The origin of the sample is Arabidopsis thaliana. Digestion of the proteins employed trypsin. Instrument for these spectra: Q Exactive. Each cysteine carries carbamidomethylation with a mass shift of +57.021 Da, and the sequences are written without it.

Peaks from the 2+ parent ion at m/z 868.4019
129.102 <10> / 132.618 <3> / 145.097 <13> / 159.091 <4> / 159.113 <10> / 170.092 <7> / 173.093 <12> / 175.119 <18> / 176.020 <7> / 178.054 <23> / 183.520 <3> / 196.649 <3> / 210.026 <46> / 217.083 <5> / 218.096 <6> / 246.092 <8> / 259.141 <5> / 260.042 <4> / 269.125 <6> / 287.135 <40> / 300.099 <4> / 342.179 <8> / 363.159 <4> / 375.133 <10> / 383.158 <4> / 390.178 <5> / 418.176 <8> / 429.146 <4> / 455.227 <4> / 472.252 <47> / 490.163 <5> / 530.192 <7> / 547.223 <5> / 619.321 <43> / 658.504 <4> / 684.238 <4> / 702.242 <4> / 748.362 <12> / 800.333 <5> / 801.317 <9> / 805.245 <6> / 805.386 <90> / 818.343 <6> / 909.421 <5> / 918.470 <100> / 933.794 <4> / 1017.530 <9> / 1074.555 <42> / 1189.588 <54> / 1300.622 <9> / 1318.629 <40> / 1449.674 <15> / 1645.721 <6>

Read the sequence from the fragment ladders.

A neutral mass of 1734.789 Da follows from the precursor at m/z 868.4019 with charge 2+.

In the y series, reading runs from the C-terminus and begins at water plus a proton (19.018):
y1 175.119: +156.101 = R
y(n) 472.252: +297.133 = an open gap
y(n) 619.321: +147.069 = F
y(n) 748.362: +129.041 = E
y(n) 805.386: +57.024 = G
y(n) 918.470: +113.084 = L/I
y(n) 1017.530: +99.060 = V
y(n) 1074.555: +57.025 = G
y(n) 1189.588: +115.033 = D
y(n) 1318.629: +129.041 = E
y(n) 1449.674: +131.045 = M
Going from the last y ion to the whole peptide (MH+): 286.12 = an open gap

b series, N-terminal residue first, counted from a proton (1.007):
b2 173.093: +172.086 = a mass that would fit A + T
b3 287.135: +114.042 = N
b4 418.176: +131.041 = M
b5 547.223: +129.047 = E
b(n) 818.343: +271.120 = a mass that would fit D + R

From these steps alone: [gap 172.086]NMEDGVLGEF[gap 297.133]R. Read L as L or I.

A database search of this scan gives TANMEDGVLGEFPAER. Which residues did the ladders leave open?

172.086: TA, 172.085 by calculation
297.133: PAE, 297.132 by calculation
Its calculated mass is 1734.788 Da, and the precursor gives 1734.789.

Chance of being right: 99%
Fragment annotation:
145.10	a2
173.09	b2
175.12	y1
218.10	internal-NM-CO
246.09	internal-NM
259.14	a3
269.13	b3-H2O
287.14	b3
375.13	internal-NME
390.18	a4
418.18	b4
455.23	y4-NH3
472.25	y4
490.16	internal-NMED
530.19	b5-NH3
547.22	b5
619.32	y5
702.24	b7-NH3
748.36	y6
800.33	b8-H2O
801.32	b8-NH3
805.39	y7
818.34	b8
918.47	y8
1017.53	y9
1074.56	y10
1189.59	y11
1300.62	y12-H2O
1318.63	y12
1449.67	y13